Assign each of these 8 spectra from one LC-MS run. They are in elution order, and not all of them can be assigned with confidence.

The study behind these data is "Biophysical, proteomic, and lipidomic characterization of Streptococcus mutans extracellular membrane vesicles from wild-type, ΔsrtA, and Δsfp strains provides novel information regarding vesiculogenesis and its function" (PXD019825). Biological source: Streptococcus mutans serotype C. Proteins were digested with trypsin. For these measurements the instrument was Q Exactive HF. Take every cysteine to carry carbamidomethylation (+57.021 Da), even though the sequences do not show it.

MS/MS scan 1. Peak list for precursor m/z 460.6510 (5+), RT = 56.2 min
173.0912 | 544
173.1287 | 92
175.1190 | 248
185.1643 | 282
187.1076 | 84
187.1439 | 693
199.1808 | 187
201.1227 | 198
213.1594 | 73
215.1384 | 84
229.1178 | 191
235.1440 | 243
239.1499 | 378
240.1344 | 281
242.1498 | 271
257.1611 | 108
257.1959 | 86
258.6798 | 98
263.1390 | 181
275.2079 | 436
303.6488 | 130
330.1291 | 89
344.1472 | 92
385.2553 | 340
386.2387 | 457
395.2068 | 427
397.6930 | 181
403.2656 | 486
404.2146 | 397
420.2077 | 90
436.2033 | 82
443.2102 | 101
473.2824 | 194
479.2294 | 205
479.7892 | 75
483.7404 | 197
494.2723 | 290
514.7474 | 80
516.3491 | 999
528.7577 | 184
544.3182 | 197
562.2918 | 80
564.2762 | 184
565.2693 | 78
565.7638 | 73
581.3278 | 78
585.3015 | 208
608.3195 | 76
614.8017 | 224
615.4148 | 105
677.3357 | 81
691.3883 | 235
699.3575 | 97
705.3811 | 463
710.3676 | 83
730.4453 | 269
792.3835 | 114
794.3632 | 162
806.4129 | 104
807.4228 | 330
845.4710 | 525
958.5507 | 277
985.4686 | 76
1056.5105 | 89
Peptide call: TAADN[Deamidated]KNIHYVIIDDVIQKK - about even; or TAADNKN[Deamidated]IHYVIIDDVIQKK - about even
Protein: BMP family protein (lpp, Q4U3W7)
Observed mass: 2298.219 Da
Fragment matches (top candidate):
y2+ +KK: 275.2079
y3+ +Q: 403.2656
y4+ +I: 516.3491
y4++: 258.6798
y5+ +V: 615.4148
y6+ +D: 730.4453
y7+ +D: 845.4710
y8+ +I: 958.5507
y8++: 479.7892
b2+ +TA: 173.0912
b9++: 483.7404
b10++ +Y: 565.2693
b11++ +V: 614.8017
y2-H2O+: 257.1959
y3-H2O+: 385.2553
y3-NH3+: 386.2387
DDV internal: 330.1291
IDD internal: 344.1472
IDDV internal: 443.2102

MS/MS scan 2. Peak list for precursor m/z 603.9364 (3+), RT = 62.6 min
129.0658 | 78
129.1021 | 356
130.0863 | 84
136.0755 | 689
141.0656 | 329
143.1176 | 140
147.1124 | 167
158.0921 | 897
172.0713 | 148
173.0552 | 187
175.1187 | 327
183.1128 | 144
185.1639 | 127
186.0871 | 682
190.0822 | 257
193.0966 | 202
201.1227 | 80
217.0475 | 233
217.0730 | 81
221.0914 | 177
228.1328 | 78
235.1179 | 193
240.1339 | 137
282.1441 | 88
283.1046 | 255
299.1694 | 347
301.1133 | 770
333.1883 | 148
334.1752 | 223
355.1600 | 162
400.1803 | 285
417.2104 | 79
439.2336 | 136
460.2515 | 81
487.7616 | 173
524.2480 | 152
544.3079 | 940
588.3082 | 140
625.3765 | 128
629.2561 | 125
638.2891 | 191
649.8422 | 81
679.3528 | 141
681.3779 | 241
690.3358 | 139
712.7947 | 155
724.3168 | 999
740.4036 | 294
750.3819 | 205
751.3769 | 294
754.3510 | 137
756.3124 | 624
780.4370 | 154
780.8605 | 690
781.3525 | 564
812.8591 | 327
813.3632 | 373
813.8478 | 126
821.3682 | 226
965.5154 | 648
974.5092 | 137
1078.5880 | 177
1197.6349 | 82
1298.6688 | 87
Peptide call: NAISYLQDETETM[Oxidation]TR plus a sodium ion in place of a proton (+21.982 Da), site not determined - about even
Observed mass: 1808.787 Da
Fragment matches:
y1+ +R: 175.1187
y4+ +TM[Oxidation]T: 524.2480
y6+ +TE: 754.3510
y11++: 712.7947
y12++ +S: 756.3124
y13++ +I: 812.8591
b2+ +NA: 186.0871
b3+ +I: 299.1694
y4-CH4SO+: 460.2515
y6-CH4SO+: 690.3358
y12-CH4SO++: 724.3168
y13-CH4SO++: 780.8605
b3-NH3+: 282.1441
a2+: 158.0921
immonium Y: 136.0755
y13++ isotope: 813.3632

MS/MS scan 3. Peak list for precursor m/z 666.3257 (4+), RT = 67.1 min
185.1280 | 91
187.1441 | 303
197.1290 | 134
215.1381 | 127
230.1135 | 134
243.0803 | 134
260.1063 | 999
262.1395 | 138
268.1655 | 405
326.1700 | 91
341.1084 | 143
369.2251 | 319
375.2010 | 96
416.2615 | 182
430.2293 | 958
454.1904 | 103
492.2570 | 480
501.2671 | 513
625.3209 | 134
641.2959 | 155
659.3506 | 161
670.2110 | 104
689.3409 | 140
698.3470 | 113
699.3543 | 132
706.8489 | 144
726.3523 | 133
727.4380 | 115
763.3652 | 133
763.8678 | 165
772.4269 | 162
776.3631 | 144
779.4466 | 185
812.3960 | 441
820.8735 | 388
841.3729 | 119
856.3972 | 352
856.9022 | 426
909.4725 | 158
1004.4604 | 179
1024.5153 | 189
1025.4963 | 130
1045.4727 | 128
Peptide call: NKIEHRDDIQYPFYDSFPGYR isolated at M+2 - highly likely
Mods: none
Protein: Cobalamin-independent methionine synthase II family protein (IGS65_001245, A0AAX1K2Z1)
Observed mass: 2661.274 Da (M+2 peak)
Order taken from the database: N1-Q10, P12-F13, S16-F17, P18-R21
Fragment matches:
y4+: 492.2570
y6+ +SF: 726.3523
y7+ +D: 841.3729
y8+ +Y: 1004.4604
b10++: 625.3209
b11++ +Y: 706.8489
b11-NH3++: 698.3470

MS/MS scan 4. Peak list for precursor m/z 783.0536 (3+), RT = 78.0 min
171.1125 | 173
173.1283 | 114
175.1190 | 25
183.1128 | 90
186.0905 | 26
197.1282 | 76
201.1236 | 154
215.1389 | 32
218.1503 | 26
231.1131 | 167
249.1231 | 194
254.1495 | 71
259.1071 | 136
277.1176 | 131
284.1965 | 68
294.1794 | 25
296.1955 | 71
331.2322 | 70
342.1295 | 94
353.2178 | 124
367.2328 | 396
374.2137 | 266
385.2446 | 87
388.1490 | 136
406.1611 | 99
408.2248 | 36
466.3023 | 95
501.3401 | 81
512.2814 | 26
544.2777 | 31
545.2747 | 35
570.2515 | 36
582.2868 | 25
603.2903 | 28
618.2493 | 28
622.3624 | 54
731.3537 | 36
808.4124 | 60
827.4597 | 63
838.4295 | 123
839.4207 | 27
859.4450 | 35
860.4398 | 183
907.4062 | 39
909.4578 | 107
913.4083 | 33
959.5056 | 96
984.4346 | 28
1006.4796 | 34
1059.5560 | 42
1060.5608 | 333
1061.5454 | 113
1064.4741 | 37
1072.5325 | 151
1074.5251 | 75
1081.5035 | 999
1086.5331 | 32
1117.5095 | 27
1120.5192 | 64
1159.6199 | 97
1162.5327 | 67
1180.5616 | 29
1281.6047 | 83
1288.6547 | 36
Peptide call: ISGSSIGEKN[Deamidated]GMIYATDTLNFK - highly likely
Mods: deamidation on N10
Precursor error: -1.0 ppm
Observed mass: 2346.139 Da
Order taken from the database: I1-S2, G3-E8, N10-M12, T16-D17, T18-L19, F21-K22
Fragment matches:
y2+ +FK: 294.1794
y3+ +N: 408.2248
y5+ +TL: 622.3624
y7+ +TD: 838.4295
y8+ +A: 909.4578
y9+ +Y: 1072.5325
b2+ +IS: 201.1236
b8+: 731.3537
b9+ +K: 859.4450
b12+ +N[Deamidated]GM: 1162.5327
b2-H2O+: 183.1128
a2+: 173.1283

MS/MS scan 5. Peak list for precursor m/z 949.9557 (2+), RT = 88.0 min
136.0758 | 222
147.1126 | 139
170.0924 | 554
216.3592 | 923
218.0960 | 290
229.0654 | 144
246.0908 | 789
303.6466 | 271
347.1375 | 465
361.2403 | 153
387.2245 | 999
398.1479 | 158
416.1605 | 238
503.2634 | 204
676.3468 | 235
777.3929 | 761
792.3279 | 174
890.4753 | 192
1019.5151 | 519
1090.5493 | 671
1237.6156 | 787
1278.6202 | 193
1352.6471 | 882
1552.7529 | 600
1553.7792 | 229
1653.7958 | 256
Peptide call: NMTSLDFAEITTSTPE[Methyl]K - highly likely
Mods: methylation on E16
Precursor error: -0.6 ppm
Protein: Large ribosomal subunit protein uL2 (rplB, A0AAX1K108)
Observed mass: 1897.897 Da
Order taken from the database: N1-M2, S4-L5, T12-T14, P15-E16
Fragment matches:
y1+ +K: 147.1126
y3+ +PE[Methyl]: 387.2245
y6+ +TST: 676.3468
y7+ +T: 777.3929
y8+ +I: 890.4753
y9+ +E: 1019.5151
y10+ +A: 1090.5493
y11+ +F: 1237.6156
y12+ +D: 1352.6471
y14+ +SL: 1552.7529
y15+ +T: 1653.7958
b2+ +NM: 246.0908
b3+ +T: 347.1375
b2-NH3+: 229.0654
b4-H2O+: 416.1605
b7-NH3+: 792.3279
a2+: 218.0960

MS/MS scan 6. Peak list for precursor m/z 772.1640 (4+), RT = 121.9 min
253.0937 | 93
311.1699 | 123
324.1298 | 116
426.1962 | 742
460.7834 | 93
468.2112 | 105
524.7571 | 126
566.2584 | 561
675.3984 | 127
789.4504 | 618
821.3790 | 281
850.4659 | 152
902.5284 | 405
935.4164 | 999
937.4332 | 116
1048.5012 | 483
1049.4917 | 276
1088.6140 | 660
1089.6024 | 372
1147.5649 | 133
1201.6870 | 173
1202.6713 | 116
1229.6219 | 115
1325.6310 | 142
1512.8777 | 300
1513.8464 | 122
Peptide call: DHAIEPSANLVPVNDPTLLWINSGVATLK isolated at M+1 - highly likely; or DHAIEPSANLVPVN[Deamidated]DPTLLWINSGVATLK - less likely
Mods: none
Protein: Alanine--tRNA ligase (alaS, Q8CWY0)
Observed mass: 3084.627 Da (M+1 peak)
Order taken from the database: D1-H2, I4-E5, P6-A8, P12-D15, P16-L18, S23-K29
Fragment matches (top candidate):
y7+: 675.3984
y8+ +N: 789.4504
y9+ +I: 902.5284
y10+ +W: 1088.6140
y11+ +L: 1201.6870
y14+ +PTL: 1512.8777
b2+ +DH: 253.0937
b3+ +A: 324.1298
b5+ +IE: 566.2584
b8+ +PSA: 821.3790
b9+ +N: 935.4164
b9++: 468.2112
b10+ +L: 1048.5012
b10++: 524.7571
b11+ +V: 1147.5649
y23-H2O++: 1202.6713
PVN internal: 311.1699
PVND internal: 426.1962

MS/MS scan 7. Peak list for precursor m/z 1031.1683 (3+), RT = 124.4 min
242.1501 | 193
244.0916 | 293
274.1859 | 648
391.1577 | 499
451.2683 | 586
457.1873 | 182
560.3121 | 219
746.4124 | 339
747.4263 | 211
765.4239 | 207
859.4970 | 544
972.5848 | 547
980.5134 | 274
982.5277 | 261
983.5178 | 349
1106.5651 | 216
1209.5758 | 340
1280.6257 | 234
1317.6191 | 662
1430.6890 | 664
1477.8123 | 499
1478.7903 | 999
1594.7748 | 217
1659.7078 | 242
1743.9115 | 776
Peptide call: NEFTFYDEDGKPIDFDNALLSVASLNR isolated at M+1 - about even
Observed mass: 3090.483 Da (M+1 peak)
Fragment matches:
y5+: 560.3121
y7+ +SV: 746.4124
y8+ +L: 859.4970
y9+ +L: 972.5848
b2+ +NE: 244.0916
b3+ +F: 391.1577

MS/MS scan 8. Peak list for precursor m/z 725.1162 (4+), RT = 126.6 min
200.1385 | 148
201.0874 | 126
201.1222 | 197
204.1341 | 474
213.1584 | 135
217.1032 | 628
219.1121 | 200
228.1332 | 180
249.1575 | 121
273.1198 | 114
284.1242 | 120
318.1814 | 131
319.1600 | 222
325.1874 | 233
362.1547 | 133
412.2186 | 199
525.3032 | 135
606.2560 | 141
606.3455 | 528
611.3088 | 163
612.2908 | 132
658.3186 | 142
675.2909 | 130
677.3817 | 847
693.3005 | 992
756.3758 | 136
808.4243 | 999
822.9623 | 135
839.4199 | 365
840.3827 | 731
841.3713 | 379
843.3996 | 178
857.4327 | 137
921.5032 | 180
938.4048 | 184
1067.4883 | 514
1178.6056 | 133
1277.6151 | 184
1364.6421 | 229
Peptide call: ENKGDLVTVAETYISPINLFSGTEN[Deamidated]GK - highly likely
Mods: deamidation on N25
Precursor error: +0.5 ppm
Observed mass: 2896.436 Da
Order taken from the database: E1-V7, V9-I14, P16-I17, N18-L19, S21-E24, G26-K27
Fragment matches:
y2+ +GK: 204.1341
y3+ +N[Deamidated]: 319.1600
y7+: 693.3005
y8+ +F: 840.3827
y10+ +NL: 1067.4883
y12+ +PI: 1277.6151
y13+ +S: 1364.6421
b7+: 756.3758
b8+ +T: 857.4327
y7-H2O+: 675.2909
b8-H2O+: 839.4199
PIN internal: 325.1874
SPIN internal: 412.2186